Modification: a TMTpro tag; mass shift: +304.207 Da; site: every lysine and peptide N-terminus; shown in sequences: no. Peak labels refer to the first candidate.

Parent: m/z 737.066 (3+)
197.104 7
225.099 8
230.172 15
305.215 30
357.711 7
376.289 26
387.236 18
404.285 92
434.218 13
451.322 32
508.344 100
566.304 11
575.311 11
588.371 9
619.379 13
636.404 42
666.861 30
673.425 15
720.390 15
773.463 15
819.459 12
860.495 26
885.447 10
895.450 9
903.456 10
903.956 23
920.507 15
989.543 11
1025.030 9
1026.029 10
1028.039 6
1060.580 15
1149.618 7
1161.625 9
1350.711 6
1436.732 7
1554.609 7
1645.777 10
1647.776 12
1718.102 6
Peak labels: 451.32 (y1) | 508.34 (y2) | 636.40 (y3) | 773.46 (y4) | 387.24 (y4++) | 860.50 (y5) | 989.54 (y6) | 1060.58 (y7) | 1161.63 (y8) | 903.46 (y15++) | 404.29 (b1) | 588.37 (b3) | 819.46 (b6) | 920.51 (b7) | 1149.62 (b9) | 1436.73 (b12) | 619.38 (y3-NH3) | 376.29 (a1) | 197.10 (internal SH-CO) | 225.10 (internal SH) | 305.22 (intact tag)
Rank 1: VPSSGSTQTAESHQGK
ID confidence: 99%
Formula: C80[13C]14H155N23[15N]4O33
Theoretical neutral mass: 2208.1632 Da
Intensity explained: 69%
Bond coverage: 12 of 15
Observed mass: 2208.176 Da

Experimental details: The material is from Mus musculus. Sample conditions: run type: fraction series; material: hippocampus; fraction: 40. Proteins were subjected to digestion with trypsin. Spectra were recorded on Orbitrap Exploris 480 using HCD fragmentation.